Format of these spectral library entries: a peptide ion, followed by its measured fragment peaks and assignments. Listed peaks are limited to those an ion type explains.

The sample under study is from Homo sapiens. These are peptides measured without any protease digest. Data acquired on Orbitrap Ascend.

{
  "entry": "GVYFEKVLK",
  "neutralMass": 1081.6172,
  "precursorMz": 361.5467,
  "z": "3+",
  "mzs": [120.08,129.10,130.09,136.08,147.11,260.20,357.21,359.27,382.24,504.28,616.40,763.47,926.54],
  "intensities": [623,922,295,1000,144,170,99,83,166,116,327,331,210],
  "assignment": ["imm. F","a2","y1-NH3","imm. Y","y1","y2","internal EKV","y3","y6++","internal FEKV","y5","y6","y7"]
}
Posterior probability: 0.99

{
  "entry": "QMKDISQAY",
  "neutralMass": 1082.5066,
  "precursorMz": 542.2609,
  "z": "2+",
  "mzs": [136.08,182.08,253.12,287.14,416.20,443.21,485.22,486.20,598.30,599.29,616.32,685.33,686.32,703.35,813.39,814.38,824.42,831.40,885.42,902.44],
  "intensities": [493,1000,551,65,69,64,84,173,67,218,71,98,88,93,444,258,86,196,158,188],
  "assignment": ["imm. Y","y1","y2","internal SQA","b7++","b8-NH3++","b4-H2O","b4-NH3","b5-H2O","b5-NH3","b5","b6-H2O","b6-NH3","b6","b7-H2O","b7-NH3","y7","b7","b8-NH3","b8"]
}
Posterior probability: 0.99

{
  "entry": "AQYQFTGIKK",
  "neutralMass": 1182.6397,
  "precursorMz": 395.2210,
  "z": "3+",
  "mzs": [120.08,129.10,130.09,136.08,147.11,183.08,200.10,242.19,257.20,264.13,275.21,288.13,292.13,306.15,363.17,402.24,419.23,445.31,528.35,546.36,547.80,675.42,693.43,804.46,821.49,984.55,1094.60,1095.58],
  "intensities": [528,531,101,817,110,283,240,29,62,35,263,65,290,31,34,121,39,390,33,448,61,102,1000,623,150,277,68,278],
  "assignment": ["imm. F","y1-H2O","y1-NH3","imm. Y","y1","b2-NH3","b2","internal IK","y2-H2O","internal QY-CO","y2","internal FTG-H2O","internal QY","internal FTG","b3","y7-H2O++","internal FTGI","y4","y5-H2O","y5","y9-H2O++","y6-H2O","y6","y7-NH3","y7","y8","y9-H2O","y9-NH3"]
}
Posterior probability: 0.99